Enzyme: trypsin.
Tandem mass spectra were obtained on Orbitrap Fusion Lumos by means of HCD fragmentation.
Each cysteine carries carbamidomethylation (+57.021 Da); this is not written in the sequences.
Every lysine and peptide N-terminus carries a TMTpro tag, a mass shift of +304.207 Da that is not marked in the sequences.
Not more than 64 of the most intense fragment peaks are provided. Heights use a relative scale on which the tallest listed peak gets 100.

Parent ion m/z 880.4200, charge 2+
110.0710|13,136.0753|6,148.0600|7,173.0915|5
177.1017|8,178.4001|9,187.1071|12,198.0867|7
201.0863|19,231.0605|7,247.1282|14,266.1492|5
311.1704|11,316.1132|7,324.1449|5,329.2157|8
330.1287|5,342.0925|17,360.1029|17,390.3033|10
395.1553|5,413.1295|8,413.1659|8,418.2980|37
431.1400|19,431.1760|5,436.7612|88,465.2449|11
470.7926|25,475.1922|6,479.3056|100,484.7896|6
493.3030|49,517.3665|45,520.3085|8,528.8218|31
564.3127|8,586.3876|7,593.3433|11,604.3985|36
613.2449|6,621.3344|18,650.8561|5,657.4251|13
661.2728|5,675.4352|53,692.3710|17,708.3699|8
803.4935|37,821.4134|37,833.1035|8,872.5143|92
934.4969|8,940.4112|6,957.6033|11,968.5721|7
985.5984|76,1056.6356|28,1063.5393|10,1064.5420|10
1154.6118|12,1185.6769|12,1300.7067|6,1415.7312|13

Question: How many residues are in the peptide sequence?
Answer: Residues: 13.

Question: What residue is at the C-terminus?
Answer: E (glutamate).

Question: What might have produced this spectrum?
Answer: IVSAQS[+79.9663]LAEDDVE, very high, 99%

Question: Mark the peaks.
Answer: 148.0600 (y1) | 173.0915 (int. AE-CO) | 187.1071 (int. VS) | 201.0863 (int. AE) | 231.0605 (int. DD) | 247.1282 (y2) | 316.1132 (int. AED) | 330.1287 (int. DDV) | 342.0925 (int. EDD-H2O) | 360.1029 (int. EDD) | 390.3033 (a1) | 418.2980 (b1) | 431.1400 (int. AEDD) | 517.3665 (b2) | 586.3876 (b3-H2O) | 604.3985 (b3) | 657.4251 (b4-H2O) | 675.4352 (b4) | 803.4935 (b5) | 872.5143 (b6-H3PO4) | 985.5984 (b7-H3PO4) | 1056.6356 (b8-H3PO4) | 1154.6118 (b8) | 1185.6769 (b9-H3PO4) | 1300.7067 (b10-H3PO4) | 1415.7312 (b11-H3PO4)

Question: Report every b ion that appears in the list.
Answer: b1, b2, b3, b4, b5 and b8.

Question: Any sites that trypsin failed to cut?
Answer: It has none.